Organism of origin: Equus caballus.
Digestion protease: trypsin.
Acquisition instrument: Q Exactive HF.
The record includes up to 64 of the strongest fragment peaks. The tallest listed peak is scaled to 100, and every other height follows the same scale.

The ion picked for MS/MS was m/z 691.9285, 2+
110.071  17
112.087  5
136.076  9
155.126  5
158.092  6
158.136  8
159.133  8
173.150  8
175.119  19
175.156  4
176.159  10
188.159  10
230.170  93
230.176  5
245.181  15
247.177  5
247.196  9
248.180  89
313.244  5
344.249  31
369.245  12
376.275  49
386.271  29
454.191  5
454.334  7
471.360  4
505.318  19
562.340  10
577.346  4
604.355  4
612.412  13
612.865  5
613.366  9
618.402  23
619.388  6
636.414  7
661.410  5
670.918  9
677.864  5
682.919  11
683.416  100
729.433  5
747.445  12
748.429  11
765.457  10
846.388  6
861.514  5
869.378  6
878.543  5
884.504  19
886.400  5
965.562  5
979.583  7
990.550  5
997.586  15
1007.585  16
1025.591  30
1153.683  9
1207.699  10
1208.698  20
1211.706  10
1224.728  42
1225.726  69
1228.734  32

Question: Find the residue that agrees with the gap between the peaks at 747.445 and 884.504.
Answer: It works out to 137.059, which fits histidine (H) (residue mass 137.059).

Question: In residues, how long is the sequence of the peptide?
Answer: Peptide length = 7 residues.

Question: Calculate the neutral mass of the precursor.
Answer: 1381.842 Da. Working: subtract the proton mass 1.00728 from the m/z, then multiply by 2.

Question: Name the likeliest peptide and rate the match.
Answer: (tmt)-RIHELEK(tmt) (confidence 0.99)

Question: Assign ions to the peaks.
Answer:
683.42: precursor-17^2+
230.17: cleaved tag
376.28: y1
386.27: b1
618.40: y3
505.32: y2
884.50: y5
110.07: immonium H
1007.59: b6
997.59: y6
747.45: y4
748.43: b4-17
682.92: precursor-18^2+
765.46: b4
979.58: y6-18
636.41: b3
619.39: b3-17
990.55: b6-17
112.09: immonium R-17
729.43: y4-18
861.51: b5-17
878.54: b5
471.36: a2

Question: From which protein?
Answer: Myosin-2 (MYH2, Q8MJV1), residues 1524 to 1530 (other genes whose proteins hold it: 1).

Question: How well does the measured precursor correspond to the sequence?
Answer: Since the calculated m/z is 691.9296, the error works out to -1.6 ppm.